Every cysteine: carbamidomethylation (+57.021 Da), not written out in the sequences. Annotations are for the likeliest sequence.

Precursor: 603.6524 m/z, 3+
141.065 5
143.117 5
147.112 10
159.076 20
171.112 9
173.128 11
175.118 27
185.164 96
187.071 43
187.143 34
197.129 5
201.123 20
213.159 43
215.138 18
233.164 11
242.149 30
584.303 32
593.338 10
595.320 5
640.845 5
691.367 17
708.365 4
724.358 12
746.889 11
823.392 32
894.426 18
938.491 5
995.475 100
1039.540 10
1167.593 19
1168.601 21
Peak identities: 147.112 [y1] | 159.076 [a2] | 187.071 [b2] | 242.149 [IGA internal] | 584.303 [y10++] | 595.320 [y4] | 640.845 [y11++] | 691.367 [y12++] | 724.358 [y5] | 746.889 [y13-NH3++] | 938.491 [y7] | 1039.540 [y8] | 1167.593 [y10] | 1168.601 [y10 isotope]
Peptide call: GELQTIGATTLEEYRK (confidence 99%)
Modifications: none
Elemental formula: C78H129N21O28
Theoretical neutral mass: 1807.9316 Da
Matched intensity: 35%
Cleavages seen: 9 of 15
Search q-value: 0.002
Order not shown by the fragments: G1-E2, L3-Q4, G7-A8, T10-L11, E13-R15

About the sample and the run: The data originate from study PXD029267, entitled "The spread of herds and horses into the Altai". Recorded for this sample: organism: Homo sapiens; material: dental calculus (ancient). The digesting enzyme was trypsin. What were the spectra measured on? Q Exactive HF.